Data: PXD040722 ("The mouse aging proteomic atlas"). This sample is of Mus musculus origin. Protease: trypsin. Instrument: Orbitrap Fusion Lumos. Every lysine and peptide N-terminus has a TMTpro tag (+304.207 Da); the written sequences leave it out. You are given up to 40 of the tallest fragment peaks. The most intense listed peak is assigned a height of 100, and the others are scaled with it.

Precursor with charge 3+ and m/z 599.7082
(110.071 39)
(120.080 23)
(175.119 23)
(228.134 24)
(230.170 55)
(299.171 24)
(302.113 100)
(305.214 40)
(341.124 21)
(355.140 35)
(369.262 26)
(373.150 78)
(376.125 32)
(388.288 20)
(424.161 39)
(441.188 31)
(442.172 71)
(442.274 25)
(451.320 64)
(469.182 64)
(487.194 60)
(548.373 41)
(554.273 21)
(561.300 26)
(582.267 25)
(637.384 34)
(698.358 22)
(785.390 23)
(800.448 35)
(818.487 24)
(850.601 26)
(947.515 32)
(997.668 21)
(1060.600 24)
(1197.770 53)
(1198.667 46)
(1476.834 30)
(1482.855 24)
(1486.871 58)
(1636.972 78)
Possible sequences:
1) KIFYGEK | 0.99
Modifications: only the fixed ones
Chemical formula: C67[13C]21H140N12[15N]6O20
Backbone bonds with an ion: 5 of 6
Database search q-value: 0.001
Precursor neutral mass: 1796.103 Da
Order taken from the database: G5-E6
Peak assignments: 451.320 y1; 637.384 y3; 800.448 y4; 947.515 y5; 1060.600 y6; 369.262 b1^2; 850.601 b2; 997.668 b3; 120.080 imm F; 305.214 intact tag